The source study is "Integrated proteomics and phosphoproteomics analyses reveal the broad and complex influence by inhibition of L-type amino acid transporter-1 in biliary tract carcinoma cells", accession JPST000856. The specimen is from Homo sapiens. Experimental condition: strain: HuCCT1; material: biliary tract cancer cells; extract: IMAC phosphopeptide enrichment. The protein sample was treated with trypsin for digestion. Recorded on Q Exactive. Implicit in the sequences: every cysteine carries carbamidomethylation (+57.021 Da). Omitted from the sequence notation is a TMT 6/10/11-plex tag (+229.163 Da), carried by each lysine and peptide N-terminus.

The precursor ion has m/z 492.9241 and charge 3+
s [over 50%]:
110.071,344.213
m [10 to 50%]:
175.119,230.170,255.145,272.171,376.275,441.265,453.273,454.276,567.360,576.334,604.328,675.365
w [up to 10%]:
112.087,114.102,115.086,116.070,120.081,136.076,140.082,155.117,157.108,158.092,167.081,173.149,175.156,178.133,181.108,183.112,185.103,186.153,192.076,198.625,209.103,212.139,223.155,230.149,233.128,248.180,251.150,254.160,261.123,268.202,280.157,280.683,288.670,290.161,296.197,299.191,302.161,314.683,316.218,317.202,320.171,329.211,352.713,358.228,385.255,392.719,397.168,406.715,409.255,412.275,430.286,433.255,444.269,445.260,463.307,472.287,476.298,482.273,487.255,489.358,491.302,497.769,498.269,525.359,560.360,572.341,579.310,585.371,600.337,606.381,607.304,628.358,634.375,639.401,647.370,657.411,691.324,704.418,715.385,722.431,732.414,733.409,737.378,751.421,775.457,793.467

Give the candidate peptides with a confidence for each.
- NPYAHIS[+79.9663]IPR - 99%

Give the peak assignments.
ion	m/z
H immonium	110.071
b1	344.213
cleaved tag	230.170
y2-17	255.145
b4	675.365
b3	604.328
y5-98	567.360
y1	175.119
y4-98	454.276
y2	272.171
a3	576.334
b2	441.265
a4	647.370
a1	316.218
y6-98	704.418
y1-17	158.092
int. HI-28	223.155
int. HI	251.150
Y immonium	136.076
y7-98	775.457
int. PY-28	233.128
y3	385.255
int. AH	209.103
y6-98^2	352.713
R-17 immonium	112.087
b5^2	406.715
int. AH-28	181.108
int. PY	261.123
b7-98^2	497.769
y1-18	157.108
y2-18	254.160

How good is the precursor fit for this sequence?
The mass error is +1.1 ppm, as the calculated m/z is 492.9236.

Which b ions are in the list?
b1, b2, b3, b4 and b5.